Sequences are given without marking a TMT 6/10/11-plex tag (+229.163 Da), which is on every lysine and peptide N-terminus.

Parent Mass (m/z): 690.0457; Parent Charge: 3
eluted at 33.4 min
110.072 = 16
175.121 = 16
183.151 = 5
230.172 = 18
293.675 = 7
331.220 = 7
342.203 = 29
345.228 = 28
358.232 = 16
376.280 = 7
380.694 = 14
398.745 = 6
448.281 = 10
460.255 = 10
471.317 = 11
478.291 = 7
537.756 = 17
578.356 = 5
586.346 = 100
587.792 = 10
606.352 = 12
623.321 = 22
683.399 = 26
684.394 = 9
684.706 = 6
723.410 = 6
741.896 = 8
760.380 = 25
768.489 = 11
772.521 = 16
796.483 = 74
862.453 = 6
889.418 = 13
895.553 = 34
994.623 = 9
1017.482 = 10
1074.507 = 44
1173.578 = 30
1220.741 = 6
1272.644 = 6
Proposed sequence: QLDPLVVGQEHYDVAR
Est. probability: 99%
Close rivals: none
PTMs: only the fixed ones
Chemical formula: C89[13C]4H147N24[15N]O28
Theoretical neutral mass: 2067.0952 Da
Cleavages seen: 14 of 15
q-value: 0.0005
Precursor neutral mass: 2067.115 Da
Explained peaks:
110.072 = 16 "imm. H"
175.121 = 16 "y1"
183.151 = 5 "?"
230.172 = 18 "intact tag"
293.675 = 7 "?"
331.220 = 7 "?"
342.203 = 29 "?"
345.228 = 28 "y3"
358.232 = 16 "b1"
376.280 = 7 "?"
380.694 = 14 "y6²⁺"
398.745 = 6 "?"
448.281 = 10 "?"
460.255 = 10 "y4"
471.317 = 11 "b2"
478.291 = 7 "?"
537.756 = 17 "y9²⁺"
578.356 = 5 "?"
586.346 = 100 "b3"
587.792 = 10 "?"
606.352 = 12 "?"
623.321 = 22 "y5"
683.399 = 26 "b4"
684.394 = 9 "?"
684.706 = 6 "?"
723.410 = 6 "b11²⁺"
741.896 = 8 "y13²⁺"
760.380 = 25 "y6"
768.489 = 11 "a5"
772.521 = 16 "?"
796.483 = 74 "b5"
862.453 = 6 "b13²⁺"
889.418 = 13 "y7"
895.553 = 34 "b6"
994.623 = 9 "b7"
1017.482 = 10 "y8"
1074.507 = 44 "y9"
1173.578 = 30 "y10"
1220.741 = 6 "?"
1272.644 = 6 "y11"

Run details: Protease: trypsin. For these spectra the fragmentation method was HCD.